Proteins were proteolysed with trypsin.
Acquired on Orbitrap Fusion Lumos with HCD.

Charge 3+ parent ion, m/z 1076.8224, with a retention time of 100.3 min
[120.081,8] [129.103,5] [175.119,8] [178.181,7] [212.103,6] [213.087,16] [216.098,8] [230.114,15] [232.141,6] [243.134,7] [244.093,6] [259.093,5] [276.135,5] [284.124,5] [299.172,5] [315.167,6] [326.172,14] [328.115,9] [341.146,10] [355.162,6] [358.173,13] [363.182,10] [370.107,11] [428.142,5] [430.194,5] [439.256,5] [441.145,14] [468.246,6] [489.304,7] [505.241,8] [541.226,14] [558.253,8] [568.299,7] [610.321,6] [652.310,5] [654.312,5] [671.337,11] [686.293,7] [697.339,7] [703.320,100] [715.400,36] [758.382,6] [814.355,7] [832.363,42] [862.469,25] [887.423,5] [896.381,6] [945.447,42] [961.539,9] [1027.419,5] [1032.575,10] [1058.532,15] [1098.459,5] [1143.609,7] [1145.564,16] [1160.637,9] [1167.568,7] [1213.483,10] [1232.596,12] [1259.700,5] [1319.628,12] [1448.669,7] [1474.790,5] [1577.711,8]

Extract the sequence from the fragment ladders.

Taking the precursor at m/z 1076.8224 with its charge of 3+, we get a neutral mass of 3227.445 Da.

y ladder from the C-terminus, baseline water + proton = 19.018:
y1 175.119: +156.101 = R
y2 232.141: +57.022 = G
y3 363.182: +131.041 = M
y 703.320: +340.138 = a gap that this step does not resolve
y 832.363: +129.043 = E
y 945.447: +113.084 = L/I
y 1058.532: +113.085 = L/I
y 1145.564: +87.032 = S
y 1232.596: +87.032 = S
y 1319.628: +87.032 = S
y 1448.669: +129.041 = E
y 1577.711: +129.042 = E
Last y ion to whole peptide (MH+): 1650.74 = a gap that this step does not resolve

b ladder as read from the N-terminus, with a proton (1.007) as the base:
b2 230.114: +229.107 = a gap (could be Q + T, in either order)
b3 358.173: +128.059 = Q
b4 505.241: +147.068 = F
b5 652.310: +147.069 = F
b7 896.381: +244.071 = a gap (could be D + E, or M(+15.99) + P, in either order)
b8 1027.419: +131.038 = M
b9 1098.459: +71.040 = A
b10 1213.483: +115.024 = D

The complement of y 1577.711 lies 438.27 from b 1213.483: a gap that this step does not resolve

Sequence with mass gaps: [gap 229.107]QFF[gap 244.071]MAD[gap 438.27]EESSSLLE[gap 340.138]MGR. Each L may be isoleucine.

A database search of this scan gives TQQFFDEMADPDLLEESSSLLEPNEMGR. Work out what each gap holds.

Gap 229.107 -> TQ (229.106)
Gap 244.071 -> DE (244.070)
Gap 438.27 -> PDLL (438.248)
Gap 340.138 -> PNE (340.138)
Calculated mass 3227.427 Da; observed 3227.445 Da.

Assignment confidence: high
Peak labels: y1 at 175.12, y2 at 232.14, y3 at 363.18, y6 at 703.32, y7 at 832.36, y8 at 945.45, y9 at 1058.53, y10 at 1145.56, y11 at 1232.60, y12 at 1319.63, y13 at 1448.67, y14 at 1577.71, b2 at 230.11, b3 at 358.17, b4 at 505.24, b5 at 652.31, b7 at 896.38, b8 at 1027.42, b9 at 1098.46, b10 at 1213.48, y6-NH3 at 686.29, y7-H2O at 814.36, b2-H2O at 212.10, b2-NH3 at 213.09, b3-NH3 at 341.15, LE internal at 243.13, EE internal at 259.09, QF internal at 276.14, ADP internal at 284.12, PDL internal at 326.17, DPD internal at 328.12, PDLL internal at 439.26, PDLLE internal at 568.30, PDLLEE internal at 697.34, imm(F) at 120.08
Probably mixed in: QDSNLIGPEGGVLSSTVVSQVQAVFPEGALTK, charge 3, m/z 1076.57; its peaks: b2 at 244.09, y5 at 489.30, b5 at 558.25, b6 at 671.34, y7 at 715.40, y8 at 862.47, y9 at 961.54, y10 at 1032.58, y11 at 1160.64, b12 at 1167.57, y12 at 1259.70, y14 at 1474.79